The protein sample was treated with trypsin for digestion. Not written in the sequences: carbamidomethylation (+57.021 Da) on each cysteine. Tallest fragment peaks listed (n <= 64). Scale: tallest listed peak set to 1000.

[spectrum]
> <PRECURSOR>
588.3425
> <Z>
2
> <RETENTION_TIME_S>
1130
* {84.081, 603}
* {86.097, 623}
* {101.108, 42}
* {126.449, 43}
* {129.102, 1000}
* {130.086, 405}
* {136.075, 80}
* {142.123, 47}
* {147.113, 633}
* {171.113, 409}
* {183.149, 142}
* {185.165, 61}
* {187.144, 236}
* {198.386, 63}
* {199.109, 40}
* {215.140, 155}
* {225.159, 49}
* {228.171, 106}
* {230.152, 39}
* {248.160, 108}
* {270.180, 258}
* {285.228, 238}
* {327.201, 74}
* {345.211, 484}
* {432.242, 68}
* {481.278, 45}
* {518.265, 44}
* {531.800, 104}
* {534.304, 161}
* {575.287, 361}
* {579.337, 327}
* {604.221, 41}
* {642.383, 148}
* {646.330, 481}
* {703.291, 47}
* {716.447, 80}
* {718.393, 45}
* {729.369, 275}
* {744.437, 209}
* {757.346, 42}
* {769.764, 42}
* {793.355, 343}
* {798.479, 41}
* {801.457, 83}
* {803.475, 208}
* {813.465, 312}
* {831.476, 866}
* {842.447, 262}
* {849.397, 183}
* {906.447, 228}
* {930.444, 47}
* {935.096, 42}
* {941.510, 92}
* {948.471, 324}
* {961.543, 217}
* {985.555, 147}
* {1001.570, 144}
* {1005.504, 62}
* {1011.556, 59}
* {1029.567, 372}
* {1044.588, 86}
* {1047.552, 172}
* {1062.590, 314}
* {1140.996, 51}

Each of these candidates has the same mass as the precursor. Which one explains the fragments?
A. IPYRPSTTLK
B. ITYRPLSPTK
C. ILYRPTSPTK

B
Tally of matched b and y ions: 4 for A, 15 for B and 9 for C.

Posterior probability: 0.99
Identified fragments: 84.08 immonium K-NH3, 86.10 immonium L/I, 101.11 immonium K, 129.10 y1-H2O, 130.09 y1-NH3, 136.08 immonium Y, 147.11 y1, 171.11 int. PT-CO, 187.14 a2, 199.11 int. PT, 215.14 b2, 230.15 y2-H2O, 248.16 y2, 327.20 y3-H2O, 345.21 y3, 432.24 y4, 481.28 y8++, 531.80 y9++, 534.30 b4, 579.34 precursor-H2O++, 642.38 y6, 716.45 a6, 744.44 b6, 798.48 y7, 803.48 a7, 813.47 b7-H2O, 831.48 b7, 961.54 y8, 1001.57 a9, 1011.56 b9-H2O, 1029.57 b9, 1044.59 y9-H2O, 1062.59 y9